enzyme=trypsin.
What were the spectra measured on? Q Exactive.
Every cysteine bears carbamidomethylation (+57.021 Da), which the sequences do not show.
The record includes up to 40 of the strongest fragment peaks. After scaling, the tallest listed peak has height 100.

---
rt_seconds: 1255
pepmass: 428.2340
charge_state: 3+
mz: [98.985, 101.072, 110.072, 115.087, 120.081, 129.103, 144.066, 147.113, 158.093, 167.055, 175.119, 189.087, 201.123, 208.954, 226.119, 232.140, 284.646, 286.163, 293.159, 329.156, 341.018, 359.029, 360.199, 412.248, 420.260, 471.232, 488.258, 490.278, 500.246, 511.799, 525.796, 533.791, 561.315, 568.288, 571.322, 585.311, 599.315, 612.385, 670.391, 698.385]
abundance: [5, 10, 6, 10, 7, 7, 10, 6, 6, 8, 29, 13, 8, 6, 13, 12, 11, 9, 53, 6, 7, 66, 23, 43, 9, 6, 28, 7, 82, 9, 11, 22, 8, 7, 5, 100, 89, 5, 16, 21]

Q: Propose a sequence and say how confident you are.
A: {"LRDDVVPQANR": "near certain"}

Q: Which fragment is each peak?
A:
mz,ion
101.07,imm. Q
158.09,y1-NH3
175.12,y1
226.12,internal PQ
284.65,y5-NH3++
293.16,y5++
360.20,y3
471.23,y4-NH3
488.26,y4
500.25,b4
568.29,y5-NH3
571.32,a5
585.31,y5
599.32,b5
670.39,a6
698.39,b6

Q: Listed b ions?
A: b4, b5 and b6.

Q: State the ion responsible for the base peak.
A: m/z 585.311 corresponds to y5, i.e. the last 5 residues (PQANR), charge 1+.